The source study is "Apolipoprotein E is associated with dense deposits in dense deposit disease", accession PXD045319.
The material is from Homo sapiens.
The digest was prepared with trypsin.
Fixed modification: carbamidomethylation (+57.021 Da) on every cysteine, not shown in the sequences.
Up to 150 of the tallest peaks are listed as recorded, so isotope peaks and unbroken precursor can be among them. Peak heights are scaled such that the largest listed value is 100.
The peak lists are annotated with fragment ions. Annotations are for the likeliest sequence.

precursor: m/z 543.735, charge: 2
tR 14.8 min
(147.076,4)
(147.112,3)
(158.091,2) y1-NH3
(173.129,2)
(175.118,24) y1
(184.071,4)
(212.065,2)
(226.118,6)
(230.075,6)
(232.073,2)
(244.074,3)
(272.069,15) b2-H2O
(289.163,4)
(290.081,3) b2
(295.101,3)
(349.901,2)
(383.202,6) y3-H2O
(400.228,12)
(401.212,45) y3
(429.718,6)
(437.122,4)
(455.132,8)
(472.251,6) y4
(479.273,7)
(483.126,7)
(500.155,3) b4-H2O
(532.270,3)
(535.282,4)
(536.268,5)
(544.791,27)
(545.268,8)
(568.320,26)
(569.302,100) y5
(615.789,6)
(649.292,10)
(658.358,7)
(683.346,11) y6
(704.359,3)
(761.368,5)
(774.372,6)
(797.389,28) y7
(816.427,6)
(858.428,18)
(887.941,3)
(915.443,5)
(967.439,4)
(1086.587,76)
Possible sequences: {"ECNNPAPQ(deam)R": "almost certain, 98%"}
Explained intensity: 44%; Bonds covered: 6 of 8; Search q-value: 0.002; Protein's organism: Homo sapiens; Precursor neutral mass: 1085.455 Da